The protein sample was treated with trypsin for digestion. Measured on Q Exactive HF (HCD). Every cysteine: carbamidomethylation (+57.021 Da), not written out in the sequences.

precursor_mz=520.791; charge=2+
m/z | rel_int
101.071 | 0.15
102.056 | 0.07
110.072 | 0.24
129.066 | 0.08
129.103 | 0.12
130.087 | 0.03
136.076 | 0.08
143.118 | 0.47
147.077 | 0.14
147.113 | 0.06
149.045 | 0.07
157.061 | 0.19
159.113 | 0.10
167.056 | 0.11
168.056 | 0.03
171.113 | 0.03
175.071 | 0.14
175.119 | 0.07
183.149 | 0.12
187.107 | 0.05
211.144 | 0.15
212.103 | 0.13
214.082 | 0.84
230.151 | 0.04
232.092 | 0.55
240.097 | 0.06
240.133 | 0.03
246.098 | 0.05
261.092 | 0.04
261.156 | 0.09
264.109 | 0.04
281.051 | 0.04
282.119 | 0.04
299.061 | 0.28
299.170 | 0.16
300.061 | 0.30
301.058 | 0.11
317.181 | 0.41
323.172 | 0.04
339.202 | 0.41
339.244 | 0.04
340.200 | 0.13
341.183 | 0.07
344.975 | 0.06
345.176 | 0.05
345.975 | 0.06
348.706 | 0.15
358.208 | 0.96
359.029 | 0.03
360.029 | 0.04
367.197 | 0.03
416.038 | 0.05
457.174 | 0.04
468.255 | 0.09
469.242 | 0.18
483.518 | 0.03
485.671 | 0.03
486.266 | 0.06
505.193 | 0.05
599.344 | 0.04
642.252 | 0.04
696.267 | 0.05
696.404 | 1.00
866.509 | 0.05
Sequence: SSGIPLQPNK 99%
PTMs: none
Formula: C45H77N13O15
Theoretical neutral mass: 1039.5662 Da
Share of listed intensity explained: 72%
Cleavages seen: 8 of 9
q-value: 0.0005
Precursor neutral mass: 1039.567 Da
Order taken from the database: none
Annotation: [(101.071, "imm. Q"), (129.103, "y1-H2O+"), (130.087, "y1-NH3+"), (143.118, "internal-GI-CO"), (147.077, "a2+"), (147.113, "y1+"), (157.061, "b2-H2O+"), (171.113, "internal-GI"), (175.071, "b2+"), (183.149, "internal-IP-CO"), (211.144, "internal-IP"), (212.103, "internal-PN"), (214.082, "b3-H2O+"), (232.092, "b3+"), (261.156, "y2+"), (317.181, "a4+"), (339.202, "internal-PLQ"), (340.200, "y3-H2O+"), (341.183, "y3-NH3+"), (345.176, "b4+"), (348.706, "y6++"), (358.208, "y3+"), (468.255, "y4-H2O+"), (469.242, "y4-NH3+"), (486.266, "y4+"), (599.344, "y5+"), (696.404, "y6+"), (866.509, "y8+")]